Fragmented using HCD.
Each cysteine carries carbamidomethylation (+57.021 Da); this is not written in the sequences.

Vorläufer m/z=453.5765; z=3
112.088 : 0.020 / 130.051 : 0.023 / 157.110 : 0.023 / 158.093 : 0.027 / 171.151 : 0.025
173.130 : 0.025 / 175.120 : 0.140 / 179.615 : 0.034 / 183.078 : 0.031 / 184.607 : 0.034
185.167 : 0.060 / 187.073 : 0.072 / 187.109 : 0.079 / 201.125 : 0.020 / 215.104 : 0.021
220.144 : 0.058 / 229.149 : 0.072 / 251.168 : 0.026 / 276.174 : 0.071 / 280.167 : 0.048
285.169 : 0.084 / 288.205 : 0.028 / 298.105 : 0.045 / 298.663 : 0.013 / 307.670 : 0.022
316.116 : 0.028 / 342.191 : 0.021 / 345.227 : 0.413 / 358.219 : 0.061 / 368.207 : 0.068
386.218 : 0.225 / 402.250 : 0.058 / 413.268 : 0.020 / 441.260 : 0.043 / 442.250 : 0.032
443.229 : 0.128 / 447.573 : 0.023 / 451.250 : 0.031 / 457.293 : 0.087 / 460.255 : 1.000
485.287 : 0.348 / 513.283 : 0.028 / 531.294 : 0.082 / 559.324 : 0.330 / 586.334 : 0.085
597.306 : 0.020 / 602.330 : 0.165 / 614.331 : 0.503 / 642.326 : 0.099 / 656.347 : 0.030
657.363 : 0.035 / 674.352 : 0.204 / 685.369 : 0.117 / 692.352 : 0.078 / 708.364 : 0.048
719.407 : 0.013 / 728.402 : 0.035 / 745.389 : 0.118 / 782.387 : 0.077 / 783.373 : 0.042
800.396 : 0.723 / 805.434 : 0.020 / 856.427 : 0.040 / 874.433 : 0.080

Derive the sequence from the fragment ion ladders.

The precursor's neutral mass is 1357.708 Da, given m/z 453.5765 and charge 3+.

y fragments, read from the C-terminus, starting with one water and one proton (19.018):
y1 175.120: +156.102 = R
y2 288.205: +113.085 = L/I
y3 345.227: +57.022 = G
y4 460.255: +115.028 = perhaps D
y5 559.324: +99.069 = V
y6 674.352: +115.028 = D
y7 745.389: +71.037 = A
y8 874.433: +129.044 = E
Remainder from the last y ion to MH+: 484.28 = a gap of unknown composition

Reading the b ions from the N-terminus, with a proton (1.007) as the start:
b2 285.169: +284.162 = a gap, perhaps Q + R
b3 386.218: +101.049 = T
b4 485.287: +99.069 = V
b5 614.331: +129.044 = E
b6 685.369: +71.038 = A
b7 800.396: +115.027 = D

Combined: [284.162 Da]TVEADV[115.028 Da]GLR. These steps give only the mass of each gap. I and L are not distinguished.

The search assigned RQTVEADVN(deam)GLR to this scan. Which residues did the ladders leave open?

284.162: RQ, 284.160 by calculation
115.028: N(deam), 115.027 by calculation
Total: 1357.695 Da calculated, 1357.708 Da from the precursor.

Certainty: firm, 99%
Fragment assignments:
* 175.12 = y1
* 288.21 = y2
* 345.23 = y3
* 460.26 = y4
* 559.32 = y5
* 280.17 = y5++
* 674.35 = y6
* 745.39 = y7
* 874.43 = y8
* 285.17 = b2
* 386.22 = b3
* 485.29 = b4
* 614.33 = b5
* 307.67 = b5++
* 685.37 = b6
* 800.40 = b7
* 157.11 = y1-H2O
* 158.09 = y1-NH3
* 443.23 = y4-NH3
* 656.35 = y6-H2O
* 856.43 = y8-H2O
* 368.21 = b3-H2O
* 184.61 = b3-H2O++
* 597.31 = b5-NH3
* 298.66 = b5-H2O++
* 782.39 = b7-H2O
* 783.37 = b7-NH3
* 358.22 = a3
* 457.29 = a4
* 586.33 = a5
* 447.57 = prec-H2O+++
* 173.13 = internal TV-CO
* 187.07 = internal AD
* 187.11 = internal DV-CO
* 201.13 = internal TV
* 215.10 = internal DV
* 298.11 = internal EAD-H2O
* 316.12 = internal EAD
* 112.09 = imm R-NH3